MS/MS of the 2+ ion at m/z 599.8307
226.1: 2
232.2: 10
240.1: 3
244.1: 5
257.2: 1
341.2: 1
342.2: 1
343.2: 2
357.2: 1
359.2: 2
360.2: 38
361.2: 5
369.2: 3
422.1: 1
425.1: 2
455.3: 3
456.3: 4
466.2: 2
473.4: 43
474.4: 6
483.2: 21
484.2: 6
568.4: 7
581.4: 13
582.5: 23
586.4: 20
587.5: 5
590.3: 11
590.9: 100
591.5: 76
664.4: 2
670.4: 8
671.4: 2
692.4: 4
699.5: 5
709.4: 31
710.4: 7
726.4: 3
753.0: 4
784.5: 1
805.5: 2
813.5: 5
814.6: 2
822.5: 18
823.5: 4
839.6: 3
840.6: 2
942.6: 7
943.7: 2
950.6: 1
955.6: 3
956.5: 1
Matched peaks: 232.2: y2+ +GR | 360.2: y4+ +AG | 473.4: y5+ +L | 813.5: y8+ +SRP | 726.4: b6+ | 839.6: b7+ +L | 343.2: y4-NH3+ | 369.2: b3-NH3+ | 822.5: b7-NH3+ | 709.4: b6-NH3+ or y7-NH3+ | 590.9: precursor-H2O++ | 361.2: y4+ isotope | 474.4: y5+ isotope | 814.6: y8+ isotope | 823.5: b7-NH3+ isotope | 840.6: b7+ isotope
Peptide matches:
  TFHSRPLAGGR 55%

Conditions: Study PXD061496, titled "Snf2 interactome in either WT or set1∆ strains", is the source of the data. Sample organism: Saccharomyces cerevisiae. Protein cleavage by trypsin. Instrument: Orbitrap Fusion. Fragment m/z values are accurate only to about 0.5.